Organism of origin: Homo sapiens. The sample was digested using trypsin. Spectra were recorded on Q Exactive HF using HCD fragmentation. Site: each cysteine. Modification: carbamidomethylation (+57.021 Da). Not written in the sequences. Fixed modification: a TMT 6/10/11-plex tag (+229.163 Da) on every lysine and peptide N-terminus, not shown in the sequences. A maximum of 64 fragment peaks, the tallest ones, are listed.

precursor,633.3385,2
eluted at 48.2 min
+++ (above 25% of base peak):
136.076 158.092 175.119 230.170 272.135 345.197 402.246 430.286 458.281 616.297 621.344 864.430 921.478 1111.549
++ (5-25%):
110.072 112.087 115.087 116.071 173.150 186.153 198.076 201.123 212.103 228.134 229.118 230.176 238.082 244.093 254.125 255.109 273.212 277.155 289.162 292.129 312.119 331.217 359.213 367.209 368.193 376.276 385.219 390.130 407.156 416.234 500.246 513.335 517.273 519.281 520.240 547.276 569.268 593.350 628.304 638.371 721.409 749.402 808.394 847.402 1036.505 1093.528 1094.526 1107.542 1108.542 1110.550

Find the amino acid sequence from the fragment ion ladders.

The precursor ion at m/z 633.3385 carries charge 2+, so its neutral mass is 1264.662 Da.

Reading from the C-terminal end, the y series starts at water plus a proton (19.018):
y1 175.119: +156.101 = R
y2 289.162: +114.043 = N
y3 402.246: +113.084 = L/I
y4 517.273: +115.027 = D
y6 808.394: +291.121 = a gap (could be Q + Y, in either order)
y7 921.478: +113.084 = L/I
From the final y ion to the full peptide (MH+): 344.19 = D with the terminal +229.16

b ions, from the N-terminus, starting at a proton (1.007):
b1 345.197: +344.190 = D with the terminal +229.16
b2 458.281: +113.084 = L/I
b3 621.344: +163.063 = Y
b4 749.402: +128.058 = Q
b5 864.430: +115.028 = D
From the last b ion to the whole peptide (MH+ - H2O): 383.23 = a stretch that the mass alone does not identify

Answer: the peptide is DIYQDLNR, with calculated mass 1264.661 Da. The steps do not tell L from I, so the letters chosen there are not shown by the ladders.

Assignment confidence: high, 99%
Ions assigned:
112.087: imm(R-NH3)
136.076: imm(Y)
158.092: y1-NH3
175.119: y1
201.123: internal-DL-CO
228.134: internal-LN
229.118: internal-DL
230.170: whole tag
244.093: internal-QD
272.135: y2-NH3
277.155: internal-IY
289.162: y2
292.129: internal-YQ
345.197: b1
385.219: y3-NH3
402.246: y3
407.156: internal-YQD
430.286: a2
458.281: b2
500.246: y4-NH3
517.273: y4
520.240: internal-IYQD
593.350: a3
621.344: b3
628.304: y5-NH3
721.409: a4
749.402: b4
808.394: y6
847.402: b5-NH3
864.430: b5
921.478: y7